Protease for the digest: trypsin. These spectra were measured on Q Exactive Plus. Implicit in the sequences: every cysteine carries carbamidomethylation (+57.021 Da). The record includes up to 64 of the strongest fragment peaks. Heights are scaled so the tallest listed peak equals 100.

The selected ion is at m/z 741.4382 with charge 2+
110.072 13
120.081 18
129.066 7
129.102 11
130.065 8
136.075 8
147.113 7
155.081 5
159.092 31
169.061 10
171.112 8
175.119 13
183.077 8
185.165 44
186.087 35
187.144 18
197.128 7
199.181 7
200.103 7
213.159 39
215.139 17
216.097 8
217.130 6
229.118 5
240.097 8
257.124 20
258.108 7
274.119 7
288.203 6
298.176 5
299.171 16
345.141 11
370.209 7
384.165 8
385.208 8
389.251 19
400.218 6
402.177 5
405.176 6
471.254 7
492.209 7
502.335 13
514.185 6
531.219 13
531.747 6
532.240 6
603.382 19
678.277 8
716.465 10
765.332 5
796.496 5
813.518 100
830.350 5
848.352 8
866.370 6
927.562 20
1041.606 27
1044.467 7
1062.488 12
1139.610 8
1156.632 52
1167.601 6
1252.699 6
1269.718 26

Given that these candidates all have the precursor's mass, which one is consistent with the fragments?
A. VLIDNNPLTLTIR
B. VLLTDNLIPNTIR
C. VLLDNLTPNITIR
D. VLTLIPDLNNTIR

Option A, VLIDNNPLTLTIR.

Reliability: confident
Ions assigned: [(175.119, "y1"), (288.203, "y2"), (389.251, "y3"), (502.335, "y4"), (603.382, "y5"), (716.465, "y6"), (813.518, "y7"), (927.562, "y8"), (1041.606, "y9"), (1156.632, "y10"), (1269.718, "y11"), (213.159, "b2"), (796.496, "y7-NH3"), (1139.610, "y10-NH3"), (1252.699, "y11-NH3"), (185.165, "a2"), (187.144, "internal LT-CO"), (197.128, "internal LT-H2O"), (215.139, "internal LT"), (229.118, "internal ID")]